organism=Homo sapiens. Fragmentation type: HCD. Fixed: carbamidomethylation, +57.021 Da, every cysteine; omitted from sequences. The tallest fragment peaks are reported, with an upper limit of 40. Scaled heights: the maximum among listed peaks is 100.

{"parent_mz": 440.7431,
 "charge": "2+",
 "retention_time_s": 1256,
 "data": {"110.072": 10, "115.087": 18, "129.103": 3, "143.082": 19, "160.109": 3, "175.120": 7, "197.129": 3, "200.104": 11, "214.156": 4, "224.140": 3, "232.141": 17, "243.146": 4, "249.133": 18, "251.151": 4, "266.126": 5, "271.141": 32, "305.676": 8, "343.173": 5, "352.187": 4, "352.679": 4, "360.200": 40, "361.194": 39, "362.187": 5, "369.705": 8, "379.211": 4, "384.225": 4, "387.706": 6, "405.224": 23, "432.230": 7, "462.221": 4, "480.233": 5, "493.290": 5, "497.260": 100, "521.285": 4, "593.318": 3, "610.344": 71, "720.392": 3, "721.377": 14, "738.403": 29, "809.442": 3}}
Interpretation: AAQLHQGR
Probability: 99%
Modified residues: none | Elemental formula: C36H61N15O11 | Protein: Transforming growth factor beta activator LRRC32 (LRRC32, Q14392) | Residues: 582-589 | Taxon: Homo sapiens | Order not fixed by the main ion series: none
Peak identities: immonium H 110.072, a2 115.087, b2 143.082, y1 175.120, int. AQ 200.104, y2 232.141, a3 243.146, y4^2 249.133, int. LH 251.151, int. HQ 266.126, b3 271.141, y5^2 305.676, y3-NH3 343.173, y3 360.200, y6-NH3^2 361.194, y6^2 369.705, int. QLH 379.211, b4 384.225, y7^2 405.224, parent-NH3^2 432.230, y4-NH3 480.233, a5 493.290, y4 497.260, b5 521.285, y5-NH3 593.318, y5 610.344, y6-NH3 721.377, y6 738.403, y7 809.442